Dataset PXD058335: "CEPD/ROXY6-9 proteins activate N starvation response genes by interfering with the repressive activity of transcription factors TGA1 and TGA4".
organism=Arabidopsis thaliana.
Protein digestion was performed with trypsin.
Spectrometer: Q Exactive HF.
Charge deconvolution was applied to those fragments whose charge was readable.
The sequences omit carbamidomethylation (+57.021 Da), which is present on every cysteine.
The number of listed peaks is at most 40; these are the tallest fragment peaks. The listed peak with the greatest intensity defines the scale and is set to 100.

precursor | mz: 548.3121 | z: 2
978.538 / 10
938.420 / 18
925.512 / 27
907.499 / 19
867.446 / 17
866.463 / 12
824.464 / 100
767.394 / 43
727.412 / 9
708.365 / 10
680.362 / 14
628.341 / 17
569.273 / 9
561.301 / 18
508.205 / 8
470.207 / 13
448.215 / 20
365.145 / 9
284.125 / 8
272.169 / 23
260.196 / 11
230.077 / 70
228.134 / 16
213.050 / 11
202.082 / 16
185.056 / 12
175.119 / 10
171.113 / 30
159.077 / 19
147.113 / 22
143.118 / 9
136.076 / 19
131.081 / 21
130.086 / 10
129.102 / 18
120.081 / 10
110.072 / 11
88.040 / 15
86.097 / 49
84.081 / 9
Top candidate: VATPVDQIPR
Confidence in the match: 99%
PTMs: none
Molecular formula: C48H82N14O15
Calculated mass: 1094.6084 Da
Explained intensity: 28%
Backbone bonds with an ion: 5 of 9
Neutral mass: 1094.610 Da
Stretches of unproven order: V1-A2, T3-P4, D6-I8
Explained peaks: 86.097: immonium L/I, 171.113: b2, 925.512: y8, 272.169: y2, 907.499: y8-H2O, 628.341: y5, 88.040: immonium D, 175.119: y1, 978.538: y9-H2O, 143.118: a2, 727.412: y6